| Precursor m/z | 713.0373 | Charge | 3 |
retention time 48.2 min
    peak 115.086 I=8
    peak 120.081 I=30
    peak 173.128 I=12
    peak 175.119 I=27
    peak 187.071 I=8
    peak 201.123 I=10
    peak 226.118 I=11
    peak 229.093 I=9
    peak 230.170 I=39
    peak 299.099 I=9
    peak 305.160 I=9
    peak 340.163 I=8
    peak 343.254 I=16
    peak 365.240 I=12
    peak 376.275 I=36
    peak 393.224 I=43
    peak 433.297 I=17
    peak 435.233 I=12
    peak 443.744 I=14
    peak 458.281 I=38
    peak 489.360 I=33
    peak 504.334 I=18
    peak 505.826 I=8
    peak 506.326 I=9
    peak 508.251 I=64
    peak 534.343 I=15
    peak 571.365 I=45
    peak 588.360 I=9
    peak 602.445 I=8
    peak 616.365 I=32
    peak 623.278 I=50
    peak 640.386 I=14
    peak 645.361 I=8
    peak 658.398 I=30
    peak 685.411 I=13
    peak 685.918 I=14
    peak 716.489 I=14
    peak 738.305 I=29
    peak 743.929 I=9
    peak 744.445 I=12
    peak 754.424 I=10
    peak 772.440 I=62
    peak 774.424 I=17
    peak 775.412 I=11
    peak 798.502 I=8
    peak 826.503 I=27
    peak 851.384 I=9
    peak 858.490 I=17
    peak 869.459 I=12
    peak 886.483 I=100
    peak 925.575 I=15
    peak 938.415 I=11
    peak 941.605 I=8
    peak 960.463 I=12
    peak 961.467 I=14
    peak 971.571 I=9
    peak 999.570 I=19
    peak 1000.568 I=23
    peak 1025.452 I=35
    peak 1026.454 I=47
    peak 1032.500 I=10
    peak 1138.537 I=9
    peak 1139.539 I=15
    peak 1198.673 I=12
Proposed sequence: [TMT6plex]-IDLSNNLISSIDN[Deamidated]DAFR, high
PTMs: a TMT 6/10/11-plex tag on the N-terminus and deamidation on N13
Formula: C89[13C]4H150N23[15N]O33
Explained intensity: 61%
Cleavages seen: 15 of 16
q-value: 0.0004
Neutral mass: 2136.090 Da
Matched peaks: imm. F (120.081), LS-CO internal (173.128), y1 (175.119), DA internal (187.071), LS internal (201.123), NN internal (229.093), tag ion (230.170), y2-NH3 (305.160), b1 (343.254), y3 (393.224), b2 (458.281), y4 (508.251), b3 (571.365), y5 (623.278), b4-H2O (640.386), b4 (658.398), y6 (738.305), a5 (744.445), b5-H2O (754.424), b5 (772.440), y7 (851.384), a6 (858.490), b6-NH3 (869.459), b6 (886.483), y8 (938.415), a7 (971.571), b7 (999.570), b7 iso1 (1000.568), y9 (1025.452), y10 (1138.537)

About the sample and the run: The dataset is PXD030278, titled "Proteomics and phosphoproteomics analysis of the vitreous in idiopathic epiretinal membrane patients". The origin of the sample is Homo sapiens. Sample conditions: material: vitreous humor. Proteins were digested with trypsin. Setup: Orbitrap Exploris 480, HCD.